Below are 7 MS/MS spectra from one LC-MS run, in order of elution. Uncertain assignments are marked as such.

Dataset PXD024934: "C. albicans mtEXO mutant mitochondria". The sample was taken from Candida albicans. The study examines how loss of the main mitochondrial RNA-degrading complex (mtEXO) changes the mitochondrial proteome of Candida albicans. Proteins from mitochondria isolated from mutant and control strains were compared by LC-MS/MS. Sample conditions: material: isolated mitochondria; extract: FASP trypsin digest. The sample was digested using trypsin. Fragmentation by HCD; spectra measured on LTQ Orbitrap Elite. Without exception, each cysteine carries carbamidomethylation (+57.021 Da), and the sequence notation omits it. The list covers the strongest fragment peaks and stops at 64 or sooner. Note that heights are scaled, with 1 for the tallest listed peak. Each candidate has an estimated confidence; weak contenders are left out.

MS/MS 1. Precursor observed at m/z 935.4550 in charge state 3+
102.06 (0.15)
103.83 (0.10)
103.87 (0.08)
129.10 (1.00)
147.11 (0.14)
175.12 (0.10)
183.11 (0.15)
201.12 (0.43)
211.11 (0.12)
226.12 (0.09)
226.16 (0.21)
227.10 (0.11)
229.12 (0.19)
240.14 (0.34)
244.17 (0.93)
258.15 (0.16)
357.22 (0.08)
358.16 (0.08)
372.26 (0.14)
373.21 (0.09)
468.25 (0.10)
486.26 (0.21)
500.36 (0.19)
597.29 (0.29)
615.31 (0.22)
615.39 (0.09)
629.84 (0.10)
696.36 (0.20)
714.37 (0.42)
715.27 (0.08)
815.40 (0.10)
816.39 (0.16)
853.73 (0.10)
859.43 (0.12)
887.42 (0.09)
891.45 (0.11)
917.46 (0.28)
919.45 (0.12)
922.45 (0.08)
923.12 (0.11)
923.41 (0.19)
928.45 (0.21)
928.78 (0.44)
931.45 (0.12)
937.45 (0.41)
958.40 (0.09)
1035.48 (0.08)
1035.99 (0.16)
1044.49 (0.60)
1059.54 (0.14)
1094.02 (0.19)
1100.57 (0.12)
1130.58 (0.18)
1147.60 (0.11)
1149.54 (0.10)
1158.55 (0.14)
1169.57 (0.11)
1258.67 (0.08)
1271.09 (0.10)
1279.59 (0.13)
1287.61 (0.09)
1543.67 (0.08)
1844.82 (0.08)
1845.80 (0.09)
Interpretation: unknown

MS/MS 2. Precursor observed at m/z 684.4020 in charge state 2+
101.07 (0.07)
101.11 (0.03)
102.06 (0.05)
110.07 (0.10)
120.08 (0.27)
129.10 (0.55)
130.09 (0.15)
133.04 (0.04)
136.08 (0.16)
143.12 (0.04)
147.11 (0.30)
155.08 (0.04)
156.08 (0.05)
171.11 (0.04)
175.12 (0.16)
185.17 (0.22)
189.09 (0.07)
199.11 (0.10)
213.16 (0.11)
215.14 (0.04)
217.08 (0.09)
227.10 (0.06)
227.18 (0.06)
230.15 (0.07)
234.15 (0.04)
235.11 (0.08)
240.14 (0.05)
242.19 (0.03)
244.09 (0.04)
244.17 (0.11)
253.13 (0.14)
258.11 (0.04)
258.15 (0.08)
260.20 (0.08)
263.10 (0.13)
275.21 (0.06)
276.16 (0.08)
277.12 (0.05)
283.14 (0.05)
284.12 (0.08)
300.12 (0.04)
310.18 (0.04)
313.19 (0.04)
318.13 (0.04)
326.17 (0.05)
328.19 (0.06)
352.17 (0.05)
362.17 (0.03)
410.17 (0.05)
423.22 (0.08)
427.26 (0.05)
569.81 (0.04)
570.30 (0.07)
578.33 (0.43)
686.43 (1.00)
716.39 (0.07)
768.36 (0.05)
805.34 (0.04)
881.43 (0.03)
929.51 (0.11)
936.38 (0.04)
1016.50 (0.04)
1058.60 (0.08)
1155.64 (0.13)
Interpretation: VLPGQENELLKK 70% or anything else 30%
Fragment ions:
101.07	Q immonium
101.11	K immonium
102.06	E immonium
129.10	y1-H2O
130.09	y1-NH3
147.11	y1
185.17	a2
213.16	b2
275.21	y2
283.14	internal PGQ
569.81	y10-NH3++
578.33	y10++
1058.60	y9
1155.64	y10

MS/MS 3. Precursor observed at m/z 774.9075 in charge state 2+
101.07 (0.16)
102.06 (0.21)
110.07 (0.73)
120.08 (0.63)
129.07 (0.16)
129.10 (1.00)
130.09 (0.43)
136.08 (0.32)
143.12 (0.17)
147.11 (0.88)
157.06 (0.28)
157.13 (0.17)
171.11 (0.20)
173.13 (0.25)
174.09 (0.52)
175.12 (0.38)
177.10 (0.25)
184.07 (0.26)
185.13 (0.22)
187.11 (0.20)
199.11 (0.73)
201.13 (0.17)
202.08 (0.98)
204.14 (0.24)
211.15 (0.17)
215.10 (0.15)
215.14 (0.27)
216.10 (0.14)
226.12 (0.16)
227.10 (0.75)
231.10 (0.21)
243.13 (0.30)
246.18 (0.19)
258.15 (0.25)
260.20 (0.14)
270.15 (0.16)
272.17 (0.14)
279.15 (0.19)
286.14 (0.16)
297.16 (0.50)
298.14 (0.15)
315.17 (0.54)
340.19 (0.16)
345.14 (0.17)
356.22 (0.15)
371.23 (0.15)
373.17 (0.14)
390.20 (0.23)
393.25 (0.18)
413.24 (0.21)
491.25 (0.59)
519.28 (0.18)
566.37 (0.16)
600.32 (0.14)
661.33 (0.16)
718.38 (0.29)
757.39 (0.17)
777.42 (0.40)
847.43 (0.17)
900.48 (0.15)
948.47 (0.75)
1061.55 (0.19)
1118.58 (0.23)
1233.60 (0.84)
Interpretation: ALETPHASVYLYGK 40% or anything else 60%
Fragment ions:
102.06	E immonium
110.07	H immonium
129.10	y1-H2O
130.09	y1-NH3
136.08	Y immonium
147.11	y1
157.13	a2
185.13	b2
187.11	y2-NH3
204.14	y2
519.28	y9++

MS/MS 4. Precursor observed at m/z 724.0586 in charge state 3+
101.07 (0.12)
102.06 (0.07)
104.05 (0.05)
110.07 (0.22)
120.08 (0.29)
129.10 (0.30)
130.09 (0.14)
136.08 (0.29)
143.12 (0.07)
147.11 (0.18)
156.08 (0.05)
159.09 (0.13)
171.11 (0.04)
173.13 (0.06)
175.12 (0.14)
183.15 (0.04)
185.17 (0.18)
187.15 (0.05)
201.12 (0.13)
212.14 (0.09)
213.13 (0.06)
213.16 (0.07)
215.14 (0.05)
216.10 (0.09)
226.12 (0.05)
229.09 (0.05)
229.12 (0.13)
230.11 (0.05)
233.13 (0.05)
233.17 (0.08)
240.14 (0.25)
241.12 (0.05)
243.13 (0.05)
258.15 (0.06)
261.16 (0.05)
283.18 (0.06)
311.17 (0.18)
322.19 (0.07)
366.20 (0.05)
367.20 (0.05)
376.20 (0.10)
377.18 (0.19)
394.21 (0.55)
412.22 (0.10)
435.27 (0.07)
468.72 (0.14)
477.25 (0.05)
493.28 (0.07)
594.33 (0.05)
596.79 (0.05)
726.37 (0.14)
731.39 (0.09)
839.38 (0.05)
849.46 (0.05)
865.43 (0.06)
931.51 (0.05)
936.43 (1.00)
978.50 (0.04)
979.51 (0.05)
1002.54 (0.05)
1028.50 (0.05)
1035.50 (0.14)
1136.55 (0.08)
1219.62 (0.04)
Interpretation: LVNNELKDEIASIHAFTQK 90%
Chemical formula: C96H156N26O31 | Error: +5.1 ppm | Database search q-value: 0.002 | Source protein: BolA-like protein (CAALFM_CR00430CA, A0A1D8PRQ4) | Order not shown by the fragments: L1-V2, N3-I10, S12-I13, A15-Q18
Fragment ions:
101.07	Q immonium
102.06	E immonium
110.07	H immonium
120.08	F immonium
129.10	y1-H2O
130.09	y1-NH3
147.11	y1
185.17	a2
213.16	b2
258.15	y2-NH3
366.20	y6++
594.33	y5
731.39	y6
931.51	y8
979.51	y17++
1002.54	y9

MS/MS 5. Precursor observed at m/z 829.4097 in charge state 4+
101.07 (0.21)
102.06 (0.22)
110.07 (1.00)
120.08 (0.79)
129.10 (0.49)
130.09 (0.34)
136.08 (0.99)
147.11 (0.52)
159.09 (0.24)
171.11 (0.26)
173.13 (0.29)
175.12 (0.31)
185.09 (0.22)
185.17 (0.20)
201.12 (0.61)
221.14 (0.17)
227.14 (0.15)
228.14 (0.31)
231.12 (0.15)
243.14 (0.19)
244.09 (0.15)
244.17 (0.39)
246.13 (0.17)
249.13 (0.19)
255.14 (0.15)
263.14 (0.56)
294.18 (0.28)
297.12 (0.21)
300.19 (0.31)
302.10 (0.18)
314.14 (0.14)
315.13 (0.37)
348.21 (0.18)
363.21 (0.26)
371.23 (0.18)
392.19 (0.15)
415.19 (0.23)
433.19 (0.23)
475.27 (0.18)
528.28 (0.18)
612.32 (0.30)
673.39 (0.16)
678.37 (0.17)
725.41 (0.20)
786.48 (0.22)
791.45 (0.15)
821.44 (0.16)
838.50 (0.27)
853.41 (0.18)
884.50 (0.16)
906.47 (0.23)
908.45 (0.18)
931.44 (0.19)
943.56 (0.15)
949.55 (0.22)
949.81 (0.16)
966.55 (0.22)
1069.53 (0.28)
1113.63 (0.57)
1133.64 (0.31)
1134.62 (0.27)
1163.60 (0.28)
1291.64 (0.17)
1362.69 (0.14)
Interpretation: unassigned

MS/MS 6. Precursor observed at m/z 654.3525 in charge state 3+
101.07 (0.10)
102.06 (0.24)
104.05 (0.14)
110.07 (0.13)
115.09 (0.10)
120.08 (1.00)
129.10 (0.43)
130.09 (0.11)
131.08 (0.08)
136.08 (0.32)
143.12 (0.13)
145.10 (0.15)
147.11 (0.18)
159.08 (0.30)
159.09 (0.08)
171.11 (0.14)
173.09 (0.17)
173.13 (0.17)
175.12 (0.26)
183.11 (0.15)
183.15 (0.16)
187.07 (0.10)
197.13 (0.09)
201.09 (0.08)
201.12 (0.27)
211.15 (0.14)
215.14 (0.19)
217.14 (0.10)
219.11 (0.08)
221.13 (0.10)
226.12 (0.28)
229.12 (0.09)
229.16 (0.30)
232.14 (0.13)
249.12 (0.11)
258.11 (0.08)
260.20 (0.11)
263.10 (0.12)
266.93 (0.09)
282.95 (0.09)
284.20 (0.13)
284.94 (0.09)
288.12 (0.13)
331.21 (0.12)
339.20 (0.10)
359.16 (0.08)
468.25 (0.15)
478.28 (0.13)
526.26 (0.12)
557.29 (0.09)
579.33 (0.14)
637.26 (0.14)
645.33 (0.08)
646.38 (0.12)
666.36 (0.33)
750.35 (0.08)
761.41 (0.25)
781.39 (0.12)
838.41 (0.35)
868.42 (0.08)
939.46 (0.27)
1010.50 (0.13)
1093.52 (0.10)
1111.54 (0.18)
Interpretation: unknown
Some peaks fit a peptide that may have been co-isolated: TGEAFMIVTATGDSTFVGR/3 at m/z 653.99, with b2 159.08, y1 175.12, y2 232.14, b3 288.12, y3 331.21, b4 359.16, b6 637.26, y8 838.41, y9 939.46, y11 1111.54

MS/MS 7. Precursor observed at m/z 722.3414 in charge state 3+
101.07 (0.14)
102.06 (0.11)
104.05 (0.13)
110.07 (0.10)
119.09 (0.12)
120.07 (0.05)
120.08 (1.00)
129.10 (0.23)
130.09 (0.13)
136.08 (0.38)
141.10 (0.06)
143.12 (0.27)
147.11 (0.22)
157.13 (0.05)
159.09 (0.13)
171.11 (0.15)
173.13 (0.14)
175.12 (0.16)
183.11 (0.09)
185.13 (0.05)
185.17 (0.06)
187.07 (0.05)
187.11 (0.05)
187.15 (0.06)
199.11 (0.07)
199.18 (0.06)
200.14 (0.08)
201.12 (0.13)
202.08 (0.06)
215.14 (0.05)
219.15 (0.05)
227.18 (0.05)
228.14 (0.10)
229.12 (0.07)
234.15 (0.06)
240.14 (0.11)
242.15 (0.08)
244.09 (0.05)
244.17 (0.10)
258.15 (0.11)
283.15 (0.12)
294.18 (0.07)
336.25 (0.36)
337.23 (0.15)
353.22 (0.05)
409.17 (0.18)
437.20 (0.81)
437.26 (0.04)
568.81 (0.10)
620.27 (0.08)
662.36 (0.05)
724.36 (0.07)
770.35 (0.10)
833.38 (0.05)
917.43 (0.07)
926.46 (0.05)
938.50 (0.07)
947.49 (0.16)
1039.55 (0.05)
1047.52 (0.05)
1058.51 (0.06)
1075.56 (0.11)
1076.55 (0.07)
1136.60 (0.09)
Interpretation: unknown